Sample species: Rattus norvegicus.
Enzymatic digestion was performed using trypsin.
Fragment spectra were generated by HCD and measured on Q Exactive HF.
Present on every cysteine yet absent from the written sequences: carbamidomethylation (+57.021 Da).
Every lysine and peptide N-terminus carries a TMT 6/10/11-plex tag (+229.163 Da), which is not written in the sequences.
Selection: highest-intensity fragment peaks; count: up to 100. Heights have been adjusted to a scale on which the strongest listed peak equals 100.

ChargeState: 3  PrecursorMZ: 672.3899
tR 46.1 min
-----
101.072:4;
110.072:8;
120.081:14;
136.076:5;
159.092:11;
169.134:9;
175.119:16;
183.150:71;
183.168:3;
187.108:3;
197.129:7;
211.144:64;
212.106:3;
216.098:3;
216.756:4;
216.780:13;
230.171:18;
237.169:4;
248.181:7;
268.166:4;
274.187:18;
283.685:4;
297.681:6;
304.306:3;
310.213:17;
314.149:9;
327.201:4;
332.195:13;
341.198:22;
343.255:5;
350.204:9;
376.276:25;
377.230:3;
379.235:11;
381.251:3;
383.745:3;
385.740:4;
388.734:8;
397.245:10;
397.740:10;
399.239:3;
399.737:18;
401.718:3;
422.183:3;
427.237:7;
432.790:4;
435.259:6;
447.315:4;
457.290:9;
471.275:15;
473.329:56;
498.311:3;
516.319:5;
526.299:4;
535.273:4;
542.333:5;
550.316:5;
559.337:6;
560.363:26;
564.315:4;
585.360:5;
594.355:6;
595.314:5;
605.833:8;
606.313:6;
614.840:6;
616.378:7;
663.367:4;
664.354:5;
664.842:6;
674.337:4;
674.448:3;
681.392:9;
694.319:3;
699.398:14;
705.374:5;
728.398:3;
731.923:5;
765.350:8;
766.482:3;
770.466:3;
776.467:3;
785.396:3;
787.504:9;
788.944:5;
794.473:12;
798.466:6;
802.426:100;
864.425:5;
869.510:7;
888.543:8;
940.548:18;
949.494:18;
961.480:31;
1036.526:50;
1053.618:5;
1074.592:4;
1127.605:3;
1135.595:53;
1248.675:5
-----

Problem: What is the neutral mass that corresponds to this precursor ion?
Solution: It comes to 2014.148 Da, via (m/z − 1.00728) × 3.

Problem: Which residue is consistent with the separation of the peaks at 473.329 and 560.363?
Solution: Difference 87.034, in line with serine (S) (residue mass 87.032).

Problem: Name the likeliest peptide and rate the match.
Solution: INHSIFWTNLSPK
Assignment confidence: confident
Lower-ranked matches: nothing close

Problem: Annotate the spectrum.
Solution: Imm-H (110.072), Imm-F (120.081), Imm-W (159.092), intact tag (230.171), y2 2+ (237.169), b3 2+ (297.681), b4-H2O 2+ (332.195), b4 2+ (341.198), b1 (343.255), y1 (376.276), y5-NH3 2+ (385.740), b5-H2O 2+ (388.734), b5 2+ (397.740), b6 2+ (471.275), y2 (473.329), y3 (560.363), b7 2+ (564.315), b3 (594.355), b8-H2O 2+ (605.833), b8 2+ (614.840), b4 (681.392), b10 2+ (728.398), a5 (766.482), y5-NH3 (770.466), b5-H2O (776.467), b5 (794.473), y6 (888.543)

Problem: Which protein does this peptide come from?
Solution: Superoxide dismutase [Mn], mitochondrial (Sod2, P07895), residues 96 to 108.

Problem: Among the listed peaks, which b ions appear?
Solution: b1, b3, b4, b5, b6, b7, b8 and b10.